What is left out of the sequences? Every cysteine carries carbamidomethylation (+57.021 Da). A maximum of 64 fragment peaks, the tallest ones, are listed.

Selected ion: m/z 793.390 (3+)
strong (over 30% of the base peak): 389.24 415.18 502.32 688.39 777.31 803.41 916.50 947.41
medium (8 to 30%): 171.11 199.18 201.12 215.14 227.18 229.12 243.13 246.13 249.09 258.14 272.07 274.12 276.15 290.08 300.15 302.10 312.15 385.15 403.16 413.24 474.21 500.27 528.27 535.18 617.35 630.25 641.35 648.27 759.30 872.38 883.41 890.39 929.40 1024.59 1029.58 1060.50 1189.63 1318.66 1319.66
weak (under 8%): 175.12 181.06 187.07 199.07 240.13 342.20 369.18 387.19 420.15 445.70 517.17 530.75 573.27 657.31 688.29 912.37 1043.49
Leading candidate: M(ox)TGNDLELGIECLIDADILEK
How sure: 0.99
PTMs: oxidation on M1
Calculated monoisotopic mass: 2377.1393 Da
Taxon: Acetivibrio thermocellus
Residues whose order the peaks leave open: M1-T2, G3-N4, E11-C12, E20-K21
Interpreted peaks:
mz,ion
171.11,int. LG
187.07,int. DA
199.18,int. LI-CO
201.12,int. DL-CO
215.14,int. LE-CO
227.18,int. LI
229.12,int. DL
243.13,int. LE
246.13,int. CL-CO
249.09,b(2)
258.14,y(2)-H2O
272.07,int. EC-H2O
274.12,int. CL
276.15,y(2)
290.08,int. EC
300.15,int. ELG
302.10,int. DAD
342.20,int. LID
385.15,int. IEC-H2O
389.24,y(3)
403.16,int. IEC
413.24,int. LELG
415.18,int. IDAD
420.15,b(4)
502.32,y(4)
517.17,b(5)-H2O
535.18,b(5)
617.35,y(5)
630.25,b(6)-H2O
648.27,b(6)
688.39,y(6)
759.30,b(7)-H2O
777.31,b(7)
803.41,y(7)
872.38,b(8)-H2O
883.41,b(9)-CH4SO
890.39,b(8)
916.50,y(8)
929.40,b(9)-H2O
947.41,b(9)
1029.58,y(9)
1060.50,b(10)
1318.66,y(11)
1319.66,y(11) 13C

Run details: Sample conditions: organism: SEM1b microbial consortium (Ruminiclostridium thermocellum, Coprothermobacter proteolyticus, Methanothermobacter thermautotrophicus and others); material: cells from culture; medium: spruce cellulose medium; time: 13 h. The proteins had been digested by trypsin. Data were collected with HCD fragmentation on Q Exactive.